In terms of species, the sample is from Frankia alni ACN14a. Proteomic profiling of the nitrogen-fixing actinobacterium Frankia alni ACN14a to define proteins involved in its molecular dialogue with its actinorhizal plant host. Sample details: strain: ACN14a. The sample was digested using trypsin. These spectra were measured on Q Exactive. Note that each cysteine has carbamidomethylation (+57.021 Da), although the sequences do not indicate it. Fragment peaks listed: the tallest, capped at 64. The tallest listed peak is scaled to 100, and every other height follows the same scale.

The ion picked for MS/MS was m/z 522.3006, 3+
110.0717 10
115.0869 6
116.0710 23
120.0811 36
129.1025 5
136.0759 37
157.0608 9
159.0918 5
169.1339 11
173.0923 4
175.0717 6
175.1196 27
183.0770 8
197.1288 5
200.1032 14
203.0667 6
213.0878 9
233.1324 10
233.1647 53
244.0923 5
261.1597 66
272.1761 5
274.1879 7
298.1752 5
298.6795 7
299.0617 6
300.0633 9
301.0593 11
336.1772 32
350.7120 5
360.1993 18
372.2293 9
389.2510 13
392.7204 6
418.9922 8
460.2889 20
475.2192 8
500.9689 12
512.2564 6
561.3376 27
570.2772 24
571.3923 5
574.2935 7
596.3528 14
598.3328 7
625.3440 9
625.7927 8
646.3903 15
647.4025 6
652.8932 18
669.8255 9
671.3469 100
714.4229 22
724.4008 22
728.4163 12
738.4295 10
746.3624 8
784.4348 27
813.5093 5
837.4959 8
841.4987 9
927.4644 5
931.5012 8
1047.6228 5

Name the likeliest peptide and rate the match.
M(ox)LTRPLIYTALTR
Reliability: very strong, 99%
Also possible: nothing close

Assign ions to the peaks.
{"y(1)": 175.12, "y(3)": 389.25, "y(4)": 460.29, "y(5)": 561.34, "y(6)": 724.40, "y(9)": 1047.62, "y(11)++": 652.89, "b(6)": 728.42, "b(7)": 841.50, "y(3)-NH3": 372.23, "b(2)-CH4SO": 197.13, "b(3)-CH4SO": 298.18, "a(2)": 233.13, "a(7)": 813.51, "prec-CH4SO+++": 500.97, "imm. Y": 136.08}

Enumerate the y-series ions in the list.
y1, y3, y4, y5, y6, y9 and y11.

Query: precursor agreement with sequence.
Error -0.5 ppm vs. calculated m/z 522.3008.

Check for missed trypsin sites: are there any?
No.